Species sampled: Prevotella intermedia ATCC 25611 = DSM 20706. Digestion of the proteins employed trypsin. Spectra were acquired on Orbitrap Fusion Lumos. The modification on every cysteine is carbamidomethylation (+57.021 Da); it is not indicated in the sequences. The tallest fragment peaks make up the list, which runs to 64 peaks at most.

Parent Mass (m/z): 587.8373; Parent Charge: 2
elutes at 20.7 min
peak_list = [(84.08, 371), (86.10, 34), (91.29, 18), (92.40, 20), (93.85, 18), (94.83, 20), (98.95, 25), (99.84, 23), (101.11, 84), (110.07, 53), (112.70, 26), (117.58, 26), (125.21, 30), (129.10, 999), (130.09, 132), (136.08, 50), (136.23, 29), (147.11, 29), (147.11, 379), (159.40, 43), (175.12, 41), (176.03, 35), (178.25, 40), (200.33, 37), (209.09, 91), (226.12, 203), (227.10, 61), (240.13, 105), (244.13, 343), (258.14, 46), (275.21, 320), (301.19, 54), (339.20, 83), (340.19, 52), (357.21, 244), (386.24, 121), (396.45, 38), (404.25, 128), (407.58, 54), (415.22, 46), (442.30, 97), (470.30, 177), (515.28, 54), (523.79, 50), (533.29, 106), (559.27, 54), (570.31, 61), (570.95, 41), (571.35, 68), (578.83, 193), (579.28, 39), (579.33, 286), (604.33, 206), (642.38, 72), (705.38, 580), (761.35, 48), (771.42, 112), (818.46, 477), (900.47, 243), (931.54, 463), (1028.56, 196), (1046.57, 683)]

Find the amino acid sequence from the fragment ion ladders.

Charge 2+ and m/z 587.8373 put the neutral mass of the precursor at 1173.660 Da.

Stepping through the y ions from the C-terminus, beginning from water plus a proton (19.018):
y1 147.11: +128.09 = K
y2 275.21: +128.10 = K
y3 404.25: +129.04 = E
y4 533.29: +129.04 = E
y5 604.33: +71.04 = A
y6 705.38: +101.05 = T
y7 818.46: +113.08 = L/I
y8 931.54: +113.08 = L/I
y9 1046.57: +115.03 = D
Intact peptide (MH+) less the final y ion: 128.10 = K

b ladder, starting at 1.007 for a proton, read from the N-terminus:
b2 244.13: +243.12 = a gap, perhaps D + K, or R + S
b3 357.21: +113.08 = L/I
b4 470.30: +113.09 = L/I
b5 571.35: +101.05 = T
b6 642.38: +71.03 = A
b7 771.42: +129.04 = E
b8 900.47: +129.05 = E
b9 1028.56: +128.09 = K
Step from the last b ion to MH+ less water: 128.10 = K

The peptide comes out as KDILTAEEKK, calculated mass 1173.661 Da. Telling L from I takes more than these masses.

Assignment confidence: 99%
Peak annotations: y1-H2O = 129.10; y9 = 1046.57; y6 = 705.38; y7 = 818.46; y8 = 931.54; y1 = 147.11; Imm-K-NH3 = 84.08; b2 = 244.13; y2 = 275.21; p-NH3 2+ = 579.33; b3 = 357.21; b8 = 900.47; y5 = 604.33; b2-H2O = 226.12; b9 = 1028.56; p-H2O 2+ = 578.83; b4 = 470.30; y1-NH3 = 130.09; y3 = 404.25; y3-H2O = 386.24; b7 = 771.42; y4 = 533.29; internal EK-H2O = 240.13; a4 = 442.30; a1 = 101.11; b3-H2O = 339.20; b6 = 642.38; b5 = 571.35; b2-NH3 = 227.10; y4-H2O = 515.28; b3-NH3 = 340.19; y9 2+ = 523.79; internal EK = 258.14; internal LTAE = 415.22; Imm-L/I = 86.10